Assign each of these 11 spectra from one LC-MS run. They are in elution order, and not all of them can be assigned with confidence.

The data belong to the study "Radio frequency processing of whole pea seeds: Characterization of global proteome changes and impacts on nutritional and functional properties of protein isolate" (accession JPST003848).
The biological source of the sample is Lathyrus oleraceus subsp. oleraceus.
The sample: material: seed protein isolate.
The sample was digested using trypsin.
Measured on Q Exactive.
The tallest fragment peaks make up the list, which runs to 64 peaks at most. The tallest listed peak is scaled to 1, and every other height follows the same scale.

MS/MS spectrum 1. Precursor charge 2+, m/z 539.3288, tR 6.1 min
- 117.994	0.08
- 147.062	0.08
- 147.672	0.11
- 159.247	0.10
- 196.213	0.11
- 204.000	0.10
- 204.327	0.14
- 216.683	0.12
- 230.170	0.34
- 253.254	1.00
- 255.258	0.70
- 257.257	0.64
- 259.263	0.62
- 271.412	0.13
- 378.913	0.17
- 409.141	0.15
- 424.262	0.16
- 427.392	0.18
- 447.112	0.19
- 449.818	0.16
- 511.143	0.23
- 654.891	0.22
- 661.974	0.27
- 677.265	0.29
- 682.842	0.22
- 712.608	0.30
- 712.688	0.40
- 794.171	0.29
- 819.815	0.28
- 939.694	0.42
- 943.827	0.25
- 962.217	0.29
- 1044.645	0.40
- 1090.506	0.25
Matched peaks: no ion series assigned
Leading candidate: no confident match

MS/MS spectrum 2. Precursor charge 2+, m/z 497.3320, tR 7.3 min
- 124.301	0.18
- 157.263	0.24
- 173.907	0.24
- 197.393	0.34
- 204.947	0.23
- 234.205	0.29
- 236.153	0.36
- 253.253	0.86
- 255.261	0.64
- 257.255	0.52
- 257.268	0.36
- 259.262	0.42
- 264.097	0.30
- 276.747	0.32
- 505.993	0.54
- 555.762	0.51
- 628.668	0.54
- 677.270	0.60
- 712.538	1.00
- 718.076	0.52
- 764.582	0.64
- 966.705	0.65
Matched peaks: no ion series assigned
Leading candidate: none found

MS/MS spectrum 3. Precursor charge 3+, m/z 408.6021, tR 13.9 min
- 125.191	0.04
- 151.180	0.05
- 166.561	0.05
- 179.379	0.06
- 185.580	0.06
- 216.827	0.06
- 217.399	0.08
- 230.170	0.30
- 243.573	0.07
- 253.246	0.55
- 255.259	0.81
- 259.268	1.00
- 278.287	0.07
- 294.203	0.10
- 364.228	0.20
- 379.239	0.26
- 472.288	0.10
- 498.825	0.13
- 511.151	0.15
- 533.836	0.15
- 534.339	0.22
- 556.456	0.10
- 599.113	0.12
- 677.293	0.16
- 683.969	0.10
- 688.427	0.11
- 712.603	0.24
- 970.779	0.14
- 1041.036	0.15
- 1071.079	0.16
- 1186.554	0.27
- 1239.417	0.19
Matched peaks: no ion series assigned
Leading candidate: unknown

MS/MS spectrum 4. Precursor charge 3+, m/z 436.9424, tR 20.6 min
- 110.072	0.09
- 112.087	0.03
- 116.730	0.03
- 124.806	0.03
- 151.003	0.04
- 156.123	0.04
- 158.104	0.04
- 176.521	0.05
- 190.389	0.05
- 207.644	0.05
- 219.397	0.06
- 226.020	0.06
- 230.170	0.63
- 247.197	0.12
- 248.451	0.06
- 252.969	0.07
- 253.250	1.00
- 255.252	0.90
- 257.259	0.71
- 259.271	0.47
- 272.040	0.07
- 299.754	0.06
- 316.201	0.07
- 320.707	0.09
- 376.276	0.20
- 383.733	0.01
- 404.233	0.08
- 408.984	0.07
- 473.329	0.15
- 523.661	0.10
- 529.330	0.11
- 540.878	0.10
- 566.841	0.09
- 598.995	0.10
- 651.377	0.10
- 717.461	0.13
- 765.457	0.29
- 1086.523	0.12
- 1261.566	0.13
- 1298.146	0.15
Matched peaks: no ion series assigned
Leading candidate: unidentified

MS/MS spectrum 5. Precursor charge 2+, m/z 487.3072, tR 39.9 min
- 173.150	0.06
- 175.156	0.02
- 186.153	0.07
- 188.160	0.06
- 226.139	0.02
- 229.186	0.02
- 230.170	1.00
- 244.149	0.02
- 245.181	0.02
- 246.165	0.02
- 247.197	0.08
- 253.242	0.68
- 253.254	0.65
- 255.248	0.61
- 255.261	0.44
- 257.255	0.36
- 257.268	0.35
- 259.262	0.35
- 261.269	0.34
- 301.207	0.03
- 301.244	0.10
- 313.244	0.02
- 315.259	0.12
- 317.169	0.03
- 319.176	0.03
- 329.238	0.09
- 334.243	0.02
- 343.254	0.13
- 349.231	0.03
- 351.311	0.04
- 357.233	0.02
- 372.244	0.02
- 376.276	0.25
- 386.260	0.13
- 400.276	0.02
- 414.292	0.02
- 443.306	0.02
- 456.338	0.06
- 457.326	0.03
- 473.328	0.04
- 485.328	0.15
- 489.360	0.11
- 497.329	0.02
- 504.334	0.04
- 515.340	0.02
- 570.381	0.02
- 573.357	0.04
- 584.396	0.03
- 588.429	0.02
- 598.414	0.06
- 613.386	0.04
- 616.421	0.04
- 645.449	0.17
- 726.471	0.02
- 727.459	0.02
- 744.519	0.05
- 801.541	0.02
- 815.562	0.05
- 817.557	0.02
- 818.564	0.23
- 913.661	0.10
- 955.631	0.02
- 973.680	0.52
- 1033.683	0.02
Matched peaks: no ion series assigned
Leading candidate: no reliable match

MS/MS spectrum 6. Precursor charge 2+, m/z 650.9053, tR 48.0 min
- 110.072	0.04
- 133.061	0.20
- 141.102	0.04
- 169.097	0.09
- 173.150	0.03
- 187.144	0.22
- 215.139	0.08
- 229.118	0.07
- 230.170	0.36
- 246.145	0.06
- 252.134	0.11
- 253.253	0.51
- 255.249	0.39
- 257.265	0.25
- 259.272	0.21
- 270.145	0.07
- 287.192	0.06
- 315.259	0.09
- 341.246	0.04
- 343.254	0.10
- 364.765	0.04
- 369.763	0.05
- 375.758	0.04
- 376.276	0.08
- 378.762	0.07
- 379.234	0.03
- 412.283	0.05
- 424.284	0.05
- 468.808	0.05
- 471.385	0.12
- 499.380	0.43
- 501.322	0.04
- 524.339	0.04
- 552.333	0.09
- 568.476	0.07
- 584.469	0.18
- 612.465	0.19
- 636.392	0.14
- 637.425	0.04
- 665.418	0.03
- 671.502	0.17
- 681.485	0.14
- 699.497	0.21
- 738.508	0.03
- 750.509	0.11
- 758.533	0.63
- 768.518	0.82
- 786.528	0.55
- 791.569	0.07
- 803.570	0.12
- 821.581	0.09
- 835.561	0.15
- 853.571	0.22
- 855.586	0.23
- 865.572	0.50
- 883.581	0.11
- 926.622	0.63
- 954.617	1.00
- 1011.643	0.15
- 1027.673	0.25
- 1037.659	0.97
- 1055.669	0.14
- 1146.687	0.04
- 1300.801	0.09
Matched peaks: y(1) at 376.276; y(3) at 636.392; b(1) at 287.192; b(4) at 552.333; b(5) at 665.418; a(4) at 524.339; a(5) at 637.425; prec at 1300.801; intact tag at 230.170
Leading candidate: [+229.1629]-GPPALPYK[+229.1629] [unlikely]

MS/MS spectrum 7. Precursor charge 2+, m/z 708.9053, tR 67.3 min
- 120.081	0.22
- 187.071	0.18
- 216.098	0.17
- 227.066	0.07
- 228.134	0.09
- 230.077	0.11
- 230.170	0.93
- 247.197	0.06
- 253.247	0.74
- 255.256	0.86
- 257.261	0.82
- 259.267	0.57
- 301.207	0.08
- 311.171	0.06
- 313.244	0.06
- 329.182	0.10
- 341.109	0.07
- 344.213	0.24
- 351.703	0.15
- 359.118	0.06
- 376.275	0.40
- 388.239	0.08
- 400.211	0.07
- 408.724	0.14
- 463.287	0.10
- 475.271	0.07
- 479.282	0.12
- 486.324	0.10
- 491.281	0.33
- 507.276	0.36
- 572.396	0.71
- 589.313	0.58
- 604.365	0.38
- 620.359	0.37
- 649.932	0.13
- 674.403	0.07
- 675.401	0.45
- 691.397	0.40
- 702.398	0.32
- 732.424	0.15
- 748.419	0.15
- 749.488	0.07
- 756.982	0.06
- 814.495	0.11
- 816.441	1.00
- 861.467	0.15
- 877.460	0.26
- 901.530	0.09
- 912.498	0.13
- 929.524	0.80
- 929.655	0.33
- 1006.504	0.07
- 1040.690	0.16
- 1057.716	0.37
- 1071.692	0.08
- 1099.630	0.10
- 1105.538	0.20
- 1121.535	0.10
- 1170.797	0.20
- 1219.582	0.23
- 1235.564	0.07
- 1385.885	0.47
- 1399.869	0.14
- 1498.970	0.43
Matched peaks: no ion series assigned
Leading candidate: no peptide assigned

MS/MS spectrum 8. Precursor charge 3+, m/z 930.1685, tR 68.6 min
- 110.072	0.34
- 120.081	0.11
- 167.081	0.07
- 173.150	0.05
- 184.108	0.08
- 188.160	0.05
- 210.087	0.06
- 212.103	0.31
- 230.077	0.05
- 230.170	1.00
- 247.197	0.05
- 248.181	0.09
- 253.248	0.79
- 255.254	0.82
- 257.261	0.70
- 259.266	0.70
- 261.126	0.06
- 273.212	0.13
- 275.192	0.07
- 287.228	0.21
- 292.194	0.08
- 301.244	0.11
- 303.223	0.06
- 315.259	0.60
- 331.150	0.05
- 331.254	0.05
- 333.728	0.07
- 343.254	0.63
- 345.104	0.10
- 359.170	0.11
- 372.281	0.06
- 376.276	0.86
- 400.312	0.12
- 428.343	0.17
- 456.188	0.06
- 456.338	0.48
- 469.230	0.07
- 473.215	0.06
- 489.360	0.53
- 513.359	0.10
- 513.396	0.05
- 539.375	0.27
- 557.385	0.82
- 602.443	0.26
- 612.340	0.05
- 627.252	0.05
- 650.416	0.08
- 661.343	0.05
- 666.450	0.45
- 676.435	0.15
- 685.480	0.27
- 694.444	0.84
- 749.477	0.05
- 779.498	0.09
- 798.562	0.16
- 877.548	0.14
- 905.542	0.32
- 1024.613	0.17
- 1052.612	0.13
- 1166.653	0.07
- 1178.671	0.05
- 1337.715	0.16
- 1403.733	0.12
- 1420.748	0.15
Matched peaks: no ion series assigned
Leading candidate: not identified

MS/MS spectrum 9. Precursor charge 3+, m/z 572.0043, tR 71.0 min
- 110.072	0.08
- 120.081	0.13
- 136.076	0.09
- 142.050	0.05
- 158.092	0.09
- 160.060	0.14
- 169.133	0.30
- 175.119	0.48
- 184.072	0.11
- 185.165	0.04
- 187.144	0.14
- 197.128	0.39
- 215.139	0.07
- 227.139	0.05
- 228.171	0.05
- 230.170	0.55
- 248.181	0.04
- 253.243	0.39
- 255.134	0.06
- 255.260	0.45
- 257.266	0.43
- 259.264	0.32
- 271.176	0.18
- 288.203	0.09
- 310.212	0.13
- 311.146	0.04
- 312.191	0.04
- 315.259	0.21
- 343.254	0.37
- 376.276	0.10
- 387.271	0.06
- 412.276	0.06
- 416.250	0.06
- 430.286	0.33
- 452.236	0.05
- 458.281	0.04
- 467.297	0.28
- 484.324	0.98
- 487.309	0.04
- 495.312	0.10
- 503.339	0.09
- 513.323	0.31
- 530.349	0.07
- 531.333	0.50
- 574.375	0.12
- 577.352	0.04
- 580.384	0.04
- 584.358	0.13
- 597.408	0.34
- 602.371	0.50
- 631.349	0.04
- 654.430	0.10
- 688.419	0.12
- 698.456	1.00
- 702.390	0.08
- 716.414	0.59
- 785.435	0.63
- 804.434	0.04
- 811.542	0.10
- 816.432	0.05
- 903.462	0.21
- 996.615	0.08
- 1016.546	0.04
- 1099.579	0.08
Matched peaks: no ion series assigned
Leading candidate: no reliable match

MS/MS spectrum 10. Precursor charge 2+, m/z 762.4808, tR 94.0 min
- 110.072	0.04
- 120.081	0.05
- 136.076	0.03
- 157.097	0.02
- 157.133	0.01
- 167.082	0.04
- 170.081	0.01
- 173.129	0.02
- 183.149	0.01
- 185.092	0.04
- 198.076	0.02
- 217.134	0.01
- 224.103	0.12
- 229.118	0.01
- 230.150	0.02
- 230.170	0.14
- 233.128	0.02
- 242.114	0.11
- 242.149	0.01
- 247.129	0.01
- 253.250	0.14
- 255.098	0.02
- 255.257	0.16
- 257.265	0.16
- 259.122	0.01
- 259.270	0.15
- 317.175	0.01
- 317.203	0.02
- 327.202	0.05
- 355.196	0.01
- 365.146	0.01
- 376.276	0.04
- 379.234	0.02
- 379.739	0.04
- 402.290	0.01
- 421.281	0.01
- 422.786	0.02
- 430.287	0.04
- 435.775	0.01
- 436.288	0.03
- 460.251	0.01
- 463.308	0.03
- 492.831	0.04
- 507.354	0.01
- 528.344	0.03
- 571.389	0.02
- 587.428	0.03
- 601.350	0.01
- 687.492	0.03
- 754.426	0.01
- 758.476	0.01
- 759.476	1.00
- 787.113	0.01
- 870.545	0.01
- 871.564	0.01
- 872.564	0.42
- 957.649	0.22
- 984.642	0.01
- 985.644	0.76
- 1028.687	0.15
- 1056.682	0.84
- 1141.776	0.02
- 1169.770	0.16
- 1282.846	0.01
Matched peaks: no ion series assigned
Leading candidate: not identified

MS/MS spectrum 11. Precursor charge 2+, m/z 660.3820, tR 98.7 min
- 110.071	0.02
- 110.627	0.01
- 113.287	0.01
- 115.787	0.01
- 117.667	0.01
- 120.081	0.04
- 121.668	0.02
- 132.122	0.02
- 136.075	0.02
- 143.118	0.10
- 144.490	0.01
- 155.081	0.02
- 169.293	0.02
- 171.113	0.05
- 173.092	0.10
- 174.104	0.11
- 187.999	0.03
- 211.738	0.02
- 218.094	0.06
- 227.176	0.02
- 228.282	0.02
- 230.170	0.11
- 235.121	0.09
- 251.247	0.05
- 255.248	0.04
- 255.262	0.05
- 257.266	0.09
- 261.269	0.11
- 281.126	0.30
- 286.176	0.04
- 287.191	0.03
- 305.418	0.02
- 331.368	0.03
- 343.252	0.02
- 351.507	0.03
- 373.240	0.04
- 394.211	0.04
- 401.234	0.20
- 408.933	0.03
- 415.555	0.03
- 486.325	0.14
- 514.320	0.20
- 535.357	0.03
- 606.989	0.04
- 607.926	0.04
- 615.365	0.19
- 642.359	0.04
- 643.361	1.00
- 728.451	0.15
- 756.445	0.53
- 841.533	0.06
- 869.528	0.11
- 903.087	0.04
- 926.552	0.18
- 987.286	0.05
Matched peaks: no ion series assigned
Leading candidate: unknown